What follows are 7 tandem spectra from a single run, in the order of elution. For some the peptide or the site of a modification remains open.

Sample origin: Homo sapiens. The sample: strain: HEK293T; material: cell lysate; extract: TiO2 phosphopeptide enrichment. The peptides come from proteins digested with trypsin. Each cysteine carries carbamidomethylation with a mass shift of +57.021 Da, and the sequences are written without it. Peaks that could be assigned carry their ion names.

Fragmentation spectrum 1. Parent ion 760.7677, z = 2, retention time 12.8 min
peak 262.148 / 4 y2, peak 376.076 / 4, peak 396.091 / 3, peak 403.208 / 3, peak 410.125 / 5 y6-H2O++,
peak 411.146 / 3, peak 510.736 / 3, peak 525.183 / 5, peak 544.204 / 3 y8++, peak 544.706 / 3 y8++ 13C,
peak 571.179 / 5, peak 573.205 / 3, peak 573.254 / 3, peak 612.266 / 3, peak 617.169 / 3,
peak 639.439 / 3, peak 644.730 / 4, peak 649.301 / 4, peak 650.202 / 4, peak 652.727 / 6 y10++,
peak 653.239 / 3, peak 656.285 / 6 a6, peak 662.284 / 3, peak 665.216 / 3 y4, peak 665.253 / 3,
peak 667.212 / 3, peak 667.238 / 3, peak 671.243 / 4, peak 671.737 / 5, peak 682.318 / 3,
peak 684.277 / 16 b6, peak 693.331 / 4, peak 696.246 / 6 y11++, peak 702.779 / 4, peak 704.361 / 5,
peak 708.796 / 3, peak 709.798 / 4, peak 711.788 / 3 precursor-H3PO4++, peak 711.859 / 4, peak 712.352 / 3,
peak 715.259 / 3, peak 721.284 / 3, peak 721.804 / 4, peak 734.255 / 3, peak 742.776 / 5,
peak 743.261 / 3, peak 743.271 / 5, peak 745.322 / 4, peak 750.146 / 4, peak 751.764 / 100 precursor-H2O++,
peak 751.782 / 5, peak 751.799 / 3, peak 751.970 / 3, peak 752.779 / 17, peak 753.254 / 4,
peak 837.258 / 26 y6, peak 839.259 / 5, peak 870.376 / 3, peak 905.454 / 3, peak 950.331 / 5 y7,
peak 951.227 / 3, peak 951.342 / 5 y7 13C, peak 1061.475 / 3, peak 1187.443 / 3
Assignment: ESCGHLGDCY(+79.97)SR
Estimated confidence: confident

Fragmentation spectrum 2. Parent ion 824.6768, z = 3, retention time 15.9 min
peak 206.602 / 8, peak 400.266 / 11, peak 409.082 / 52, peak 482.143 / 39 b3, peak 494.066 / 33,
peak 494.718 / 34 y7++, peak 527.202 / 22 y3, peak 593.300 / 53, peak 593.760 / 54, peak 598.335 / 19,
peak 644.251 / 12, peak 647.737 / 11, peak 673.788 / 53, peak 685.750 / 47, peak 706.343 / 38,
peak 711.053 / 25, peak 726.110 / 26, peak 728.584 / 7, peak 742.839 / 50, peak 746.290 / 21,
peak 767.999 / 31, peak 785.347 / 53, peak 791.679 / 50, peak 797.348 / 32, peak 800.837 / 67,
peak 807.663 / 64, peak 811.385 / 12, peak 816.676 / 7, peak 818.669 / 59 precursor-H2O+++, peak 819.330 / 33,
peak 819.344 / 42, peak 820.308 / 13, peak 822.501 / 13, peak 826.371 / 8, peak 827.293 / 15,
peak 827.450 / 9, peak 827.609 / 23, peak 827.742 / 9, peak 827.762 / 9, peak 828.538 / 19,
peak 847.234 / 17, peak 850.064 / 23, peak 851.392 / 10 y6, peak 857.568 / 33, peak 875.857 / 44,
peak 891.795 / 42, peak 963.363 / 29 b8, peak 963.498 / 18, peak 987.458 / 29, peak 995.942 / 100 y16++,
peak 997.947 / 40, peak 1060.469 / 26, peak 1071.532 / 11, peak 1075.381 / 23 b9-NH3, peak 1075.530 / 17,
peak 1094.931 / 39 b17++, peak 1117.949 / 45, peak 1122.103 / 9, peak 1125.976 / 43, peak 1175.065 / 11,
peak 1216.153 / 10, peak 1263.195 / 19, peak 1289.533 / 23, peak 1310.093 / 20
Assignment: THY(+79.97)PAQQGEYQTHQPVY(+79.97)HK
Estimated confidence: probable

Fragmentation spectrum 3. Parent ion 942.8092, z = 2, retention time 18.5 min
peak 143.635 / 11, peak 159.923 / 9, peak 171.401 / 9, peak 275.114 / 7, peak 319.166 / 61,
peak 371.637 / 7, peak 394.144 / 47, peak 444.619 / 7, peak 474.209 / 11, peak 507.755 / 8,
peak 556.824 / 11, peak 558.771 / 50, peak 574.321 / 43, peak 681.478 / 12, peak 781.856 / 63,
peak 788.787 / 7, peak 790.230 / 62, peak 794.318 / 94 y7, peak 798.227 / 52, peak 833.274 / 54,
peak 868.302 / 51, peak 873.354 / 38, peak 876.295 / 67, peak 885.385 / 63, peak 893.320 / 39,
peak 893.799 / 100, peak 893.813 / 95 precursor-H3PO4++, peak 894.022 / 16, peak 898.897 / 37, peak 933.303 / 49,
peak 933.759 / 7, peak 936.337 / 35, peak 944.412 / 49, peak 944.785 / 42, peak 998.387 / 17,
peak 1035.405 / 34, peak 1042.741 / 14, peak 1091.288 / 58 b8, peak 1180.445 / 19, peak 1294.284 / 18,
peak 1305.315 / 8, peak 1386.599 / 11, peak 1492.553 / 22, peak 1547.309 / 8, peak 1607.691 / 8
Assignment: Y(+79.97)NDWSDDDDDSNESK
Estimated confidence: unlikely
Could also be: YNDWS(+79.97)DDDDDSNESK [unlikely]; YNDWSDDDDDSNES(+79.97)K [unlikely]

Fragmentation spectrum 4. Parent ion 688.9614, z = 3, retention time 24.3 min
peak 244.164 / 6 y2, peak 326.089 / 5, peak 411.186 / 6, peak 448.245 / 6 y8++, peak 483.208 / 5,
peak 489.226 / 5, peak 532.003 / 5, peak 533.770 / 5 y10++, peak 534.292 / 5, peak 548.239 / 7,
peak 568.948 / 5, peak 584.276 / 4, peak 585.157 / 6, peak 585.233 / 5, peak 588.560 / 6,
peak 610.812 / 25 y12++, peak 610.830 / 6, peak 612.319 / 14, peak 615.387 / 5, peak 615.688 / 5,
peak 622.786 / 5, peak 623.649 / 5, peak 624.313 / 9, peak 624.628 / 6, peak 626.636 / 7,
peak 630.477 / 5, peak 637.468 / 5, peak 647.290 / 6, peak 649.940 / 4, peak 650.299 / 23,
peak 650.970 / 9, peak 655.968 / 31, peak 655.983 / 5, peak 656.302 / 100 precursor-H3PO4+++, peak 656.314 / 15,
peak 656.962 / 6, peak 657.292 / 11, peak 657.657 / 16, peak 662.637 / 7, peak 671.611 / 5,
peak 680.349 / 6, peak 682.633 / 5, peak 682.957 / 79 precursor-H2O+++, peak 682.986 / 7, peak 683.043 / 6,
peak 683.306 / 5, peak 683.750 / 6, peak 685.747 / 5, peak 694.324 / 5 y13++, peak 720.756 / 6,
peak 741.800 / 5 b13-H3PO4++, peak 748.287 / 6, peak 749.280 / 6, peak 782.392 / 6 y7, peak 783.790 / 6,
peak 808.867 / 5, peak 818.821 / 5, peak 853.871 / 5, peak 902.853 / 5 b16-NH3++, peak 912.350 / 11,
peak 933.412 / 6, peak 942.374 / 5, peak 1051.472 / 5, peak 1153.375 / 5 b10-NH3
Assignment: ERS(+79.97)PQS(+79.97)PGGNICHLGAPK
Estimated confidence: probable

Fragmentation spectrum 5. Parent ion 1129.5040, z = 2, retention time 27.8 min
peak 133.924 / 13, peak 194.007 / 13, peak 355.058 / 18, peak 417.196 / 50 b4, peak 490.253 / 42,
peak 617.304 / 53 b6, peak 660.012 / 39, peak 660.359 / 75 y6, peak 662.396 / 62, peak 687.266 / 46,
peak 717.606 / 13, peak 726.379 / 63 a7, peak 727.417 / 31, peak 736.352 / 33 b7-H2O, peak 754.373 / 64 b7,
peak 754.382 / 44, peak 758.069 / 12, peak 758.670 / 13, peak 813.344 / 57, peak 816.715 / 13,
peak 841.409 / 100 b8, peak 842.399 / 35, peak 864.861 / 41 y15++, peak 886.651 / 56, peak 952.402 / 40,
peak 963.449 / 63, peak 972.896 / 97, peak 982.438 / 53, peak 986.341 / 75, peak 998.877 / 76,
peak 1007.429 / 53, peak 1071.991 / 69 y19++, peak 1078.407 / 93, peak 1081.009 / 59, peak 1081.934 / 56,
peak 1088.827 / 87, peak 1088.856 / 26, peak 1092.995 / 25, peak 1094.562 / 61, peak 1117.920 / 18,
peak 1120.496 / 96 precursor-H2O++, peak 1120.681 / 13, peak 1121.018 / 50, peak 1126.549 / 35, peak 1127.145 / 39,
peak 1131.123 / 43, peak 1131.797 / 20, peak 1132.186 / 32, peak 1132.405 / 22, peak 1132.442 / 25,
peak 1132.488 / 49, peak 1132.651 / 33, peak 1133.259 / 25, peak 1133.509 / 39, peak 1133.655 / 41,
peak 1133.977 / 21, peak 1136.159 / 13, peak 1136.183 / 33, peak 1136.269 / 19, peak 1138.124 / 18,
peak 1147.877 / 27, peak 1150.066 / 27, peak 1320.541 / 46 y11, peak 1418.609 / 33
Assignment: DTTVISHSPNTSY(+79.97)DTALEAR
Estimated confidence: likely
Could also be: DTTVISHS(+79.97)PNTSYDTALEAR [unlikely]; DTTVISHSPNTS(+79.97)YDTALEAR [unlikely]

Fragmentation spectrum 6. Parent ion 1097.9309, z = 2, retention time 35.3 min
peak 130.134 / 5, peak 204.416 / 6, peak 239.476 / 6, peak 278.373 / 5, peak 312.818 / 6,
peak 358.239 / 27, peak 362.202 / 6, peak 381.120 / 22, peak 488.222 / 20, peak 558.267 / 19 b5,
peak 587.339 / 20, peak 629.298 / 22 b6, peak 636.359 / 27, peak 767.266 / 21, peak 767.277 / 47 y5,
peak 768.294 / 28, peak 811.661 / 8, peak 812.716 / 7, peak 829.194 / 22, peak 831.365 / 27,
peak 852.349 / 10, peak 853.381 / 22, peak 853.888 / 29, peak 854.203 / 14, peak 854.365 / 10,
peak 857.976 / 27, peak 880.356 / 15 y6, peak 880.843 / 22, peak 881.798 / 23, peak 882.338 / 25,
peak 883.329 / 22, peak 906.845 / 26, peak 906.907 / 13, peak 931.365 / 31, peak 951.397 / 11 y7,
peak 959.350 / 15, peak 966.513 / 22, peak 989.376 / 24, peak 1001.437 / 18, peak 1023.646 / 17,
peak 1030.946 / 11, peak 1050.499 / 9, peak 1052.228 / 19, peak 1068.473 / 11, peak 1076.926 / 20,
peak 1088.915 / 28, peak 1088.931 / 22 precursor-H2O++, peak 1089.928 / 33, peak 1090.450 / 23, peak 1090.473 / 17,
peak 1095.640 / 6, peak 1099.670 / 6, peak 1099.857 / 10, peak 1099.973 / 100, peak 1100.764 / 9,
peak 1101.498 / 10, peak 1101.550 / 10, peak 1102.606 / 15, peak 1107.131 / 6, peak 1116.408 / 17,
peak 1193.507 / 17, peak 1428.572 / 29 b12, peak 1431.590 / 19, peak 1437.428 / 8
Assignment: AFTHTAQY(+79.97)DEAISDY(+79.97)FR
Estimated confidence: probable

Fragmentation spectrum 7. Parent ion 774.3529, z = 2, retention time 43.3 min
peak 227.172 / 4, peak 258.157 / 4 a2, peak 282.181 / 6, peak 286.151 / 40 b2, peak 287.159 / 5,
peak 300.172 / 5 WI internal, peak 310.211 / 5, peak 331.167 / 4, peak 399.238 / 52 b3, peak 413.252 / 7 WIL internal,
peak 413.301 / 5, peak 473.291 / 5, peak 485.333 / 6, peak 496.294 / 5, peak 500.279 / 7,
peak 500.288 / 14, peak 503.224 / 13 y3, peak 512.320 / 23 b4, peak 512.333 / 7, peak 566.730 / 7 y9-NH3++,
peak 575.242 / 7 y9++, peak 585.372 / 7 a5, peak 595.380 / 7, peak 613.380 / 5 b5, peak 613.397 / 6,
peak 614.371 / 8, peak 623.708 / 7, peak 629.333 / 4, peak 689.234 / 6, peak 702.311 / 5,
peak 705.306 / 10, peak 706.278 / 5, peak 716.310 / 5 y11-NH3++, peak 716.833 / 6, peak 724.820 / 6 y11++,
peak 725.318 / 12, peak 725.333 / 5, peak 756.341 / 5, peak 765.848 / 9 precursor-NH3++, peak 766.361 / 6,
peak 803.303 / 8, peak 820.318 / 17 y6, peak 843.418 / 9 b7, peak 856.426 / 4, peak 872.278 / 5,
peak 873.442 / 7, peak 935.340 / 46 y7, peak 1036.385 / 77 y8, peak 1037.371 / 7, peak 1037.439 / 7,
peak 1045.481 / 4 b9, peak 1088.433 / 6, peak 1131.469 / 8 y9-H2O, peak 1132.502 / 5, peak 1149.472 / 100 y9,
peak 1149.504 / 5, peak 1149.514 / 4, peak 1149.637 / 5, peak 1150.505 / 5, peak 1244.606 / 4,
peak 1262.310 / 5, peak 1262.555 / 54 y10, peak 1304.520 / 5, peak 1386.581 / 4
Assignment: VWILTDDSDIY(+79.97)K
Estimated confidence: confident